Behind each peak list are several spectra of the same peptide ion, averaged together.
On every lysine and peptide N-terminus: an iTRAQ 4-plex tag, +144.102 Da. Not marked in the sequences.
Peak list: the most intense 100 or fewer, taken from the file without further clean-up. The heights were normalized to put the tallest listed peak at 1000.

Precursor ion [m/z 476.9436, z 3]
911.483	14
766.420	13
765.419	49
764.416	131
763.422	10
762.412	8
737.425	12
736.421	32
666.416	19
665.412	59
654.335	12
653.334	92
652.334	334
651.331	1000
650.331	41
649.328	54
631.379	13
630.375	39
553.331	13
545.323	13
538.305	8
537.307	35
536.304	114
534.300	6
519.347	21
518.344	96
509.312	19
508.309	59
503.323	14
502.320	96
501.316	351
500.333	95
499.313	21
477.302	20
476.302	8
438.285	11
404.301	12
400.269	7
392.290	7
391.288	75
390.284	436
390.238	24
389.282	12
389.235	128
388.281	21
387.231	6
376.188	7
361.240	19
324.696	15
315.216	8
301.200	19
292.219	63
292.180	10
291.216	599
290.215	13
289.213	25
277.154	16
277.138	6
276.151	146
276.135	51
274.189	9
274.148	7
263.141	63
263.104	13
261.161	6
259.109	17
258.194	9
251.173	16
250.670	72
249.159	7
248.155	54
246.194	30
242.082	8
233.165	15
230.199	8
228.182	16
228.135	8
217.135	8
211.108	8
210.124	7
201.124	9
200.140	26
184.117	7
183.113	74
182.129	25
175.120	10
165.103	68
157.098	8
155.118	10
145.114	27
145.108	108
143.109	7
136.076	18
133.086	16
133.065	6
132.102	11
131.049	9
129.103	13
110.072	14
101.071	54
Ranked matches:
1. MLFDIFQVK 0.99
Modifications: only the fixed ones
Molecular formula: C63[13C]6H109N13[15N]2O15S
Calculated mass: 1427.8090 Da
Intensity explained: 82%
Backbone bonds with an ion: 8 of 8
Order taken from the database: none
Ion assignments:
  651.331 b4
  291.216 y1
  390.284 y2
  501.316 y3-NH3
  652.334 b4 isotope
  276.151 b1
  764.416 b5
  389.235 b2
  536.304 b3
  145.108 intact tag
  518.344 y3
  502.320 y3-NH3 isotope
  500.333 y3-H2O
  653.334 b4 2nd isotope
  391.288 y2 isotope
  292.219 y1 isotope
  665.412 y4
  508.309 a3
  101.071 imm(Q)
  248.155 a1
  276.135 int(FQ)
  765.419 b5 isotope
  537.307 b3 isotope
  736.421 a5
  200.140 int(QV-CO)
  390.238 b2 isotope
  519.347 y3 isotope
  361.240 a2
  509.312 a3 isotope
  666.416 y4 isotope
  277.154 b1 isotope
  233.165 int(LF-CO)
  324.696 y4-NH3++
  911.483 b6
  503.323 y3-NH3 2nd isotope
  766.420 b5 2nd isotope
  263.104 int(FD)
  654.335 b4 3rd isotope
  737.425 a5 isotope
  274.189 y1-NH3
  228.135 int(QV)
  538.305 b3 2nd isotope
  376.188 int(LFD)
  249.159 a1 isotope
  392.290 y2 2nd isotope
  261.161 int(LF)
  277.138 int(FQ) isotope

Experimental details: Origin (species): Plasmodium falciparum. Fragmentation technique: HCD.